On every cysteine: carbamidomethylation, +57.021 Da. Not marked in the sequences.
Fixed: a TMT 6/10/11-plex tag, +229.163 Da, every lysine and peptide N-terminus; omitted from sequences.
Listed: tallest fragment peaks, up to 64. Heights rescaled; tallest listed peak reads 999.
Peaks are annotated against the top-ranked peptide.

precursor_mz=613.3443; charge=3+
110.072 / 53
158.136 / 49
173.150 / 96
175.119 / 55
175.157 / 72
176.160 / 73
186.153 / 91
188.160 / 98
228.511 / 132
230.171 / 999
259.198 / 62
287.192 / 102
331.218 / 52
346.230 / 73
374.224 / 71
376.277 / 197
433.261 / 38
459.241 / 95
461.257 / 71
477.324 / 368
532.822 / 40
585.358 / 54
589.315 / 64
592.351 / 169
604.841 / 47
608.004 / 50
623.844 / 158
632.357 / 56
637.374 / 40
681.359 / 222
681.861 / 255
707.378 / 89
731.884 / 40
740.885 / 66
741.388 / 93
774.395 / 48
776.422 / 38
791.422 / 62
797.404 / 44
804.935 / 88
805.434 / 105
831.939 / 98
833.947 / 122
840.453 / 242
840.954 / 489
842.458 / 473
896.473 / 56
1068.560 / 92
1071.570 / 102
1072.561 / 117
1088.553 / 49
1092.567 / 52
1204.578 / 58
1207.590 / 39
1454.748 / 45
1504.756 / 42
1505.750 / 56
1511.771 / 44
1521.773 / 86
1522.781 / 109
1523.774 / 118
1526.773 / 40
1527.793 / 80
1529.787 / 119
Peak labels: y1 +K (376.277), y2 +T (477.324), y3 +D (592.351), y4 +D (707.378), y5^2 +K (532.822), y11^2 (776.422), b1 +G (287.192), b2 +S (374.224), b3 +S (461.257), b5 +AG (589.315), b7 +AN (774.395), b9^2 +KD (623.844), b10^2 +D (681.359), b11^2 +T (731.884), a1 (259.198), a2 (346.230), a3 (433.261), cleaved tag (230.171), b10^2 isotope (681.861)
Proposed peptides:
1. GSSAGANKDDTK, 99%
Molecular formula: C68[13C]12H135N18[15N]3O27
Calculated mass: 1837.0150 Da
Bond coverage: 9 of 11
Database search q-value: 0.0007
Taxon: Saccharomyces cerevisiae
Measured neutral mass: 1837.011 Da

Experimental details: Species sampled: Saccharomyces cerevisiae. Sample details: strain: BY4743 (diploid); material: isolated nuclei. The proteins underwent trypsin digestion. Instrument = Q Exactive.